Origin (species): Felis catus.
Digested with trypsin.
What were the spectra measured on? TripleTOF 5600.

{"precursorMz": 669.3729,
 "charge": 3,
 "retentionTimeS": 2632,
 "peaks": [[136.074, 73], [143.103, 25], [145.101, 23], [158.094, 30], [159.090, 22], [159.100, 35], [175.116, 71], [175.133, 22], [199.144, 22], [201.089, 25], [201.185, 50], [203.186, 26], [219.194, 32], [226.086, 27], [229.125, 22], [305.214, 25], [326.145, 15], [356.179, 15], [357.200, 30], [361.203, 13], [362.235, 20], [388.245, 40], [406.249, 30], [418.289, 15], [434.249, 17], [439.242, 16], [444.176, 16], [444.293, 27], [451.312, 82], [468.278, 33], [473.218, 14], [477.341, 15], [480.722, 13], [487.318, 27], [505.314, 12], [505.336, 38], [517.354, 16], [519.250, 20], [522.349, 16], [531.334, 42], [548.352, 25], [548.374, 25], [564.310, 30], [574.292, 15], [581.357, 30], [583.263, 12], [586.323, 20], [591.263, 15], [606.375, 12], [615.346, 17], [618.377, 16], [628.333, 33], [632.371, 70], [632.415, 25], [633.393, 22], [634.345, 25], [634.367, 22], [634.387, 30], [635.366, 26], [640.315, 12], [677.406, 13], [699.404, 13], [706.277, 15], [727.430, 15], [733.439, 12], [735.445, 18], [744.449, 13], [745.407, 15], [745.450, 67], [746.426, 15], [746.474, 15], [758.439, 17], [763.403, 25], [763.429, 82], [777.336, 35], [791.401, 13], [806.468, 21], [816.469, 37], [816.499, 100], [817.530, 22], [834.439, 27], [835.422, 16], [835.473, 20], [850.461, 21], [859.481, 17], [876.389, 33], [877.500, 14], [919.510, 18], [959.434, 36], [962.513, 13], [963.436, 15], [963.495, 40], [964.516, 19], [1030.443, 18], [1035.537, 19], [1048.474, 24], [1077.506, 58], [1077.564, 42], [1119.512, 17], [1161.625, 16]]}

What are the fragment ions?
y8	816.499
y1	175.116
y6	632.371
y7	745.450
y5	531.334
b6	963.495
b2	505.336
y1-NH3	158.094
y4	444.293
b2-H2O	487.318
b5	834.439
whole tag	305.214
b4	763.403
b3	634.367
y6-NH3	615.346
a2	477.341
b4-H2O	745.407
a3	606.375

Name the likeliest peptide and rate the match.
(+304.21)-TVEEAENIAITSGVIR
Confidence in the match: 0.99

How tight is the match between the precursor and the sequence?
With a calculated m/z of 669.3739, the error comes to -1.5 ppm.

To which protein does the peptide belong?
Gamma-synuclein (SNCG, A0ABI7WMK5), residues 81 to 96.

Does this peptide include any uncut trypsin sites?
Count: 0.

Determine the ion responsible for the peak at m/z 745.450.
Ion y7 is the peak at m/z 745.450: the last 7 residues (ITSGVIR), charge 1+.